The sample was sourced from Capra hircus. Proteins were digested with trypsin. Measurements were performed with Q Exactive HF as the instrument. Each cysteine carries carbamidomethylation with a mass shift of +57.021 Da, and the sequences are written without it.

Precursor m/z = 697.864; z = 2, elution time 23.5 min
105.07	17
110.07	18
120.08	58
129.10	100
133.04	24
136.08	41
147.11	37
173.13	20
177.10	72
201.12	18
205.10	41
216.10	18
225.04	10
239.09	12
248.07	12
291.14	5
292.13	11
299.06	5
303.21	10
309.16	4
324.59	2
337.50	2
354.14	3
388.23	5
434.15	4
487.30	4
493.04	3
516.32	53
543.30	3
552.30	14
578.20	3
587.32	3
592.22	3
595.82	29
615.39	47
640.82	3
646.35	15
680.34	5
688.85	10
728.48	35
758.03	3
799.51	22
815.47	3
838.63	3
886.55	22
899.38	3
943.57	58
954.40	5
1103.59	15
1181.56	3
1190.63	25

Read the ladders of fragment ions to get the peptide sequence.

The precursor appears at m/z 697.864 with charge 2+; its neutral mass is 1393.713 Da.

Reading the y ions from the C-terminus, with water plus a proton (19.018) as the start:
y1 147.11: +128.09 = K
y2 303.21: +156.10 = R
y 516.32: +213.11 = a gap that fits G + R, or N + V (order open)
y 615.39: +99.07 = V
y 728.48: +113.09 = L/I
y 799.51: +71.03 = A
y 886.55: +87.04 = S
y 943.57: +57.02 = G
y 1103.59: +160.02 = C(+57.02)
y 1190.63: +87.04 = S
What is left from the last y ion to MH+: 204.09 = a gap that fits F + G (order open)

b ions, from the N-terminus, starting at a proton (1.007):
b2 205.10: +204.09 = a gap that fits F + G (order open)
b3 292.13: +87.03 = S

Partial sequence: [gap 204.09]SCGSALV[gap 213.11]RK. I and L are not distinguished.

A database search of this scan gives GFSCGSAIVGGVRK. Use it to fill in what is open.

204.09 = GF (calculated 204.090)
213.11 = GGV (calculated 213.111)
Whole peptide: calculated 1393.714 Da, measured 1393.713.

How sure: almost certain
Labelled peaks:
imm F	120.08
y1-H2O	129.10
imm C(cam)	133.04
y1	147.11
a2	177.10
b2	205.10
int(GSA)	216.10
int(SC)	248.07
b3	292.13
y2	303.21
b4-H2O	434.15
y5	516.32
y11-H2O 2+	543.30
y11 2+	552.30
b6-H2O	578.20
y12 2+	595.82
y6	615.39
precursor-H2O 2+	688.85
y7	728.48
y8	799.51
y9	886.55
y10	943.57
y11	1103.59
y12	1190.63